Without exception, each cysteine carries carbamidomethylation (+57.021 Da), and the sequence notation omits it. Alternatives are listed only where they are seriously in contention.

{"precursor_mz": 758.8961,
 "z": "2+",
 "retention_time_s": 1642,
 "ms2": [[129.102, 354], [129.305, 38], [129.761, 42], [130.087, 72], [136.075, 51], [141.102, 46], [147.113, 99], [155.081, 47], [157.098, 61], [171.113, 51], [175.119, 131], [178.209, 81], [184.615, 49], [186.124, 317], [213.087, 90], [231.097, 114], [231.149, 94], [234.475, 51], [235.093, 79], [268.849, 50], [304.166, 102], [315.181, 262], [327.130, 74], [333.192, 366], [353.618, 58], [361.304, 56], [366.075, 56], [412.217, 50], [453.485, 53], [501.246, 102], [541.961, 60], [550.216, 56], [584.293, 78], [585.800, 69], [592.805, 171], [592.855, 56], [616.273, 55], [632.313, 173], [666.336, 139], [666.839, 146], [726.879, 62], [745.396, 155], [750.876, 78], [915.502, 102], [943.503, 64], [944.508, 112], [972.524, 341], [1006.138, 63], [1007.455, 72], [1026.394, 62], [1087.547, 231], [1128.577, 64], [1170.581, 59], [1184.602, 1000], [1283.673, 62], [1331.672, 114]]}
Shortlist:
* GKFPDGGLINGATNR [very strong]
Modifications: none
Formula: C65H105N21O21
Calculated mass: 1515.7794 Da
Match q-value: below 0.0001
Protein: Two component regulator three Y domain protein (Fjoh_0602, A5FMD2)
Location: 557-571
Organism: Flavobacterium johnsoniae
Neutral mass: 1515.778 Da
What each peak is: 171.113 [int(GL)], 175.119 [y1], 186.124 [b2], 213.087 [int(PD)], 315.181 [b3-H2O], 327.130 [int(PDGG)], 333.192 [b3], 501.246 [y5-NH3], 592.805 [y12(2+)], 632.313 [y6], 666.336 [y13(2+)], 666.839 [y13(2+)+i], 745.396 [y7], 915.502 [y9], 972.524 [y10], 1087.547 [y11], 1184.602 [y12], 1331.672 [y13]

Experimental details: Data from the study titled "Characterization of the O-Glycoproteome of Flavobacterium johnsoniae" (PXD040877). The sample analysed here came from Flavobacterium johnsoniae UW101. Sample conditions: strain: UW101; extract: SDS-PAGE gel bands, trypsin digest. The digestion used trypsin. Acquisition instrument: Orbitrap Fusion Lumos.